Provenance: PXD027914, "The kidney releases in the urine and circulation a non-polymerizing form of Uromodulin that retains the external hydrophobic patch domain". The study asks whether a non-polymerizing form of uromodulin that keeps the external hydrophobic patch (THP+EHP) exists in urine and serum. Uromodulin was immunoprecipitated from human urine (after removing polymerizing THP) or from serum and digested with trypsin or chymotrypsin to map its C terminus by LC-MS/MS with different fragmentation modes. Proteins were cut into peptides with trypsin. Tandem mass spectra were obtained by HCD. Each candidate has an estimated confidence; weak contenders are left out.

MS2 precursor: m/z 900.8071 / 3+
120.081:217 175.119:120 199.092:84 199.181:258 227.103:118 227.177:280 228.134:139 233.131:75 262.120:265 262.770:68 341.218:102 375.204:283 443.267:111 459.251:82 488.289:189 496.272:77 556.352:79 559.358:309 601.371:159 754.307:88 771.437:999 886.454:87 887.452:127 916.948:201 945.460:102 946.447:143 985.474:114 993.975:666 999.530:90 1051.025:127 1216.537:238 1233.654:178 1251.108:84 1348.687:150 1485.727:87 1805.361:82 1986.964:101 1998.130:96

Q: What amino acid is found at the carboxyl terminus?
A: Arginine, written R.

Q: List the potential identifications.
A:
#1 LLFNLLPGPYSHN(+0.98)FSLDPDTGLLR 98%

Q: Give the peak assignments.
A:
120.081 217 Imm-F
175.119 120 y1
199.092 84 unknown
199.181 258 a2
227.103 118 unknown
227.177 280 b2
228.134 139 int NL
233.131 75 unknown
262.120 265 int FN
262.770 68 unknown
341.218 102 int NLL
375.204 283 int LFN
443.267 111 unknown
459.251 82 unknown
488.289 189 b4
496.272 77 unknown
556.352 79 unknown
559.358 309 y5
601.371 159 b5
754.307 88 unknown
771.437 999 y7
886.454 87 unknown
887.452 127 unknown
916.948 201 y16^2
945.460 102 y17^2
946.447 143 unknown
985.474 114 y18-NH3^2
993.975 666 y18^2
999.530 90 unknown
1051.025 127 unknown
1216.537 238 unknown
1233.654 178 y11
1251.108 84 unknown
1348.687 150 y12
1485.727 87 y13
1805.361 82 unknown
1986.964 101 y18
1998.130 96 unknown